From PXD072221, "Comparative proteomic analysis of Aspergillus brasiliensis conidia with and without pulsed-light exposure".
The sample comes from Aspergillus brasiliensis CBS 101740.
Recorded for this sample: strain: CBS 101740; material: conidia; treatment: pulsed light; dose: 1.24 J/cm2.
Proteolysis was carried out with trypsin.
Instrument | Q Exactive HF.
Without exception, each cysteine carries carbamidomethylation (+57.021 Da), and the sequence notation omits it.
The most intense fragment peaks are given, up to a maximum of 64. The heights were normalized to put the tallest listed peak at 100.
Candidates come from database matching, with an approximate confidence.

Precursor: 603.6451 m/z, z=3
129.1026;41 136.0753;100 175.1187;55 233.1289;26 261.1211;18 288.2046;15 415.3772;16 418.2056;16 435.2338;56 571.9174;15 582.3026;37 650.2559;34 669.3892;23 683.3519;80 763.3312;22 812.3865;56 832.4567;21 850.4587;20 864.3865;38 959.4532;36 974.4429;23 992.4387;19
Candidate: KISAVSTYFETFPYR
Match probability: 0.90
Elemental formula: C86H125N19O24
Share of listed intensity explained: 71%
Bonds covered: 6 of 14
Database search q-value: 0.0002
Species: Aspergillus brasiliensis
Observed mass: 1807.913 Da
Stretches of unproven order: K1-Y8, P13-Y14
Matched peaks:
129.1026;41(?) 136.0753;100(imm Y) 175.1187;55(y1) 233.1289;26(PY-CO internal) 261.1211;18(PY internal) 288.2046;15(?) 415.3772;16(?) 418.2056;16(y3-NH3) 435.2338;56(y3) 571.9174;15(?) 582.3026;37(y4) 650.2559;34(?) 669.3892;23(b7-H2O) 683.3519;80(y5) 763.3312;22(?) 812.3865;56(y6) 832.4567;21(b8-H2O) 850.4587;20(b8) 864.3865;38(?) 959.4532;36(y7) 974.4429;23(?) 992.4387;19(?)